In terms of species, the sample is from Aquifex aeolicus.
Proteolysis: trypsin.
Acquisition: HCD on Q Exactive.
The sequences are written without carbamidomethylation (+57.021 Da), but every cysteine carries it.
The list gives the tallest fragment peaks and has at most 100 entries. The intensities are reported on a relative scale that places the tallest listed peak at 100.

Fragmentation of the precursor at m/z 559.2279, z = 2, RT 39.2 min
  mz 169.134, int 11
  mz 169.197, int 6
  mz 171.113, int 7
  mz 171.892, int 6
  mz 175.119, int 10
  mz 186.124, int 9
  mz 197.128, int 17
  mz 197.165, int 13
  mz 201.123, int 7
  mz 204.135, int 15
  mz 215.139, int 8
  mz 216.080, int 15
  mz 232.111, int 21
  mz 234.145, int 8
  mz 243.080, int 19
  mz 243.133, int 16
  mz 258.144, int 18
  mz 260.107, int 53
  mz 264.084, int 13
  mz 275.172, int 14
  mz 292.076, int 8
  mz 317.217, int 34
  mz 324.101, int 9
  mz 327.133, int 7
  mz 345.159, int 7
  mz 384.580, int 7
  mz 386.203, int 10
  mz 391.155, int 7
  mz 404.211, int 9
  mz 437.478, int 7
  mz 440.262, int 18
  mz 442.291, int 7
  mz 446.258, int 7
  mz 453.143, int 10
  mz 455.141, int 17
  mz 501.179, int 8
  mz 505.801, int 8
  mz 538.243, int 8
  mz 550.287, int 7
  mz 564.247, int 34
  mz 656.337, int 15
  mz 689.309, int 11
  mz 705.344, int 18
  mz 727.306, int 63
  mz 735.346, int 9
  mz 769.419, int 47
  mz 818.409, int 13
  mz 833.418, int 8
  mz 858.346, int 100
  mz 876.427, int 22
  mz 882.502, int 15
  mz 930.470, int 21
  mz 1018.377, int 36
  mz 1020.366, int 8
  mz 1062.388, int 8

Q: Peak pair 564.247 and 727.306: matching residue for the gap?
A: The separation is 163.059, consistent with tyrosine (Y) at residue mass 163.063.

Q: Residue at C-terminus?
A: Lysine, i.e. K.

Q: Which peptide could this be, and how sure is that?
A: VCMYCEQK
Probability: 99%

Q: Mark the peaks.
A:
275.172,y2
404.211,y3
564.247,y4
727.306,y5
858.346,y6
1018.377,y7
260.107,b2
258.144,y2-NH3
386.203,y3-H2O
501.179,y7-NH3^2
232.111,a2
264.084,int(CM-CO)
292.076,int(CM)
324.101,int(YC)
453.143,int(YCE)
455.141,int(CMY)

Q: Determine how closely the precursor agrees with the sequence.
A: Calculated m/z: 559.2274; error: +0.9 ppm.

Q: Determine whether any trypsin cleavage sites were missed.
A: No.